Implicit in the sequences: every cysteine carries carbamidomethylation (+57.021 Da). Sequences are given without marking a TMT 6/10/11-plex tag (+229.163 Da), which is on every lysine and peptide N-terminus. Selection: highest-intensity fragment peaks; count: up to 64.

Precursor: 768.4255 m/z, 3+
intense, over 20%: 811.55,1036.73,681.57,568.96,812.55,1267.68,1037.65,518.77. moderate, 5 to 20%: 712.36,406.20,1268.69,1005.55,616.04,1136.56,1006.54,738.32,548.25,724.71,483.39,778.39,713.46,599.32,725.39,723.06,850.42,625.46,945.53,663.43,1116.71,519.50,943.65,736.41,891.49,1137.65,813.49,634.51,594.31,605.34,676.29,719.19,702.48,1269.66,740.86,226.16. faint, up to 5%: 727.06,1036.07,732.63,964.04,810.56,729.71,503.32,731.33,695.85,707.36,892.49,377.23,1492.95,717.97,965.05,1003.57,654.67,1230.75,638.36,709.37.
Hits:
1) IAQGLVPGAPPQPTAADINML [90%]
Formula: C100[13C]4H172N25[15N]O30S
Theoretical neutral mass: 2302.2558 Da
Precursor error: -0.5 ppm
Share of listed intensity explained: 54%
Cleavages seen: 10 of 20
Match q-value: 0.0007
Organism: Pelagomonas calceolata
Precursor neutral mass: 2302.255 Da
Residues whose order the peaks leave open: I1-G4, P7-G8, P13-A15, D17-I18, N19-L21
Peak labels: y3 = 377.23; b6++ = 406.20; b8++ = 483.39; b9++ = 518.77; b4 = 599.32; y5 = 605.34; b11++ = 616.04; y6 = 676.29; b5 = 712.36; b5 13C = 713.46; b6 = 811.55; b6 13C = 812.55; b7-NH3 = 891.49; b7-NH3 13C = 892.49; y9 = 945.53; b18++ = 964.04; b9 = 1036.73; b9 13C = 1037.65; b10-NH3 = 1116.71; b11 = 1230.75; y12 = 1267.68; y12 13C = 1268.69; y15 = 1492.95

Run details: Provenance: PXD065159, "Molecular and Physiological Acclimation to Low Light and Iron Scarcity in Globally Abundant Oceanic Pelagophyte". The sample was sourced from Pelagomonas calceolata. Conditions of this sample: strain: CCMP1756; material: cells; medium: Aquil synthetic seawater; mixed conditions: iron replete, deplete and resupply at high and low light, day and night, plus pooled reference; fraction: 3. The proteins had been digested by trypsin. The measurements used LTQ Orbitrap Velos as the mass spectrometer and CID for fragmentation. Fragment masses are of low resolution, good to about 0.5 m/z.